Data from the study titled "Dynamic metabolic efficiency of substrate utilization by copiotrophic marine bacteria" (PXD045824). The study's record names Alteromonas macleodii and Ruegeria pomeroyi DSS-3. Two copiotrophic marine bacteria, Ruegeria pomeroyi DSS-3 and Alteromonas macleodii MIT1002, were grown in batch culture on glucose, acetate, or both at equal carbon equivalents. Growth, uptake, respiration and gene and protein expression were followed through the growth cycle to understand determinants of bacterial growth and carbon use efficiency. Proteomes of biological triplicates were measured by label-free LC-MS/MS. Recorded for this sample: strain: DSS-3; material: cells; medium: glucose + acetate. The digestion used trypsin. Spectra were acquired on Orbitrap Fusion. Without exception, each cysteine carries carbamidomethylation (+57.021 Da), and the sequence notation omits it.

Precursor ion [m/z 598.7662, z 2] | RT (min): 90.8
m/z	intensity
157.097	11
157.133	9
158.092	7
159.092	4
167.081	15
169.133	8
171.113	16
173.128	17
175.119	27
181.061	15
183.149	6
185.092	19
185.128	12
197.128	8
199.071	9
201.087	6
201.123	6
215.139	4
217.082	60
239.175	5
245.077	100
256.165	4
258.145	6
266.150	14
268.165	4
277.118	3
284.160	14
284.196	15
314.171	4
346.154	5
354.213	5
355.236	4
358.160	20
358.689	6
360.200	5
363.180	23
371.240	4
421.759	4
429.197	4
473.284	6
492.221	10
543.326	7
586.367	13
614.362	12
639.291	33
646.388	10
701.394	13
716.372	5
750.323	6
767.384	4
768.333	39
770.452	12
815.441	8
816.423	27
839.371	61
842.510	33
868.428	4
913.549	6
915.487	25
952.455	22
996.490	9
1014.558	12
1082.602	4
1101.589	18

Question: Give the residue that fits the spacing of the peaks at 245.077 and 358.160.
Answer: The step is 113.083; leucine or isoleucine (L/I) has residue mass 113.084 and matches it.

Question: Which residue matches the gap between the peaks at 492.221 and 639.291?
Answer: For a gap of 147.070, the match is phenylalanine (F), with residue mass 147.068.

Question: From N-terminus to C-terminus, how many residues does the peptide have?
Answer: The peptide is 10 residues long.

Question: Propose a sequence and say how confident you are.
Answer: DELAEFEGMR
Match confidence: 99%

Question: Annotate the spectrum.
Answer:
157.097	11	?
157.133	9	internal LA-CO
158.092	7	y1-NH3
159.092	4	?
167.081	15	?
169.133	8	?
171.113	16	?
173.128	17	?
175.119	27	y1
181.061	15	?
183.149	6	?
185.092	19	?
185.128	12	internal LA
197.128	8	?
199.071	9	?
201.087	6	internal AE
201.123	6	?
215.139	4	?
217.082	60	a2
239.175	5	?
245.077	100	b2
256.165	4	?
258.145	6	?
266.150	14	?
268.165	4	?
277.118	3	internal EF
284.160	14	?
284.196	15	?
314.171	4	internal ELA
346.154	5	y3-NH3
354.213	5	?
355.236	4	?
358.160	20	b3
358.689	6	?
360.200	5	?
363.180	23	y3
371.240	4	?
421.759	4	?
429.197	4	b4
473.284	6	?
492.221	10	y4
543.326	7	?
586.367	13	?
614.362	12	?
639.291	33	y5
646.388	10	?
701.394	13	?
716.372	5	?
750.323	6	y6-H2O
767.384	4	?
768.333	39	y6
770.452	12	?
815.441	8	?
816.423	27	?
839.371	61	y7
842.510	33	?
868.428	4	?
913.549	6	?
915.487	25	?
952.455	22	y8
996.490	9	?
1014.558	12	?
1082.602	4	?
1101.589	18	?
Looks chimeric with: VALAPVSAVLTR, charge 2, m/z 598.87; its peaks: b2 (171.113) | b3 (284.196) | b4 (355.236) | y6 (646.388) | y8 (842.510) | y9 (913.549)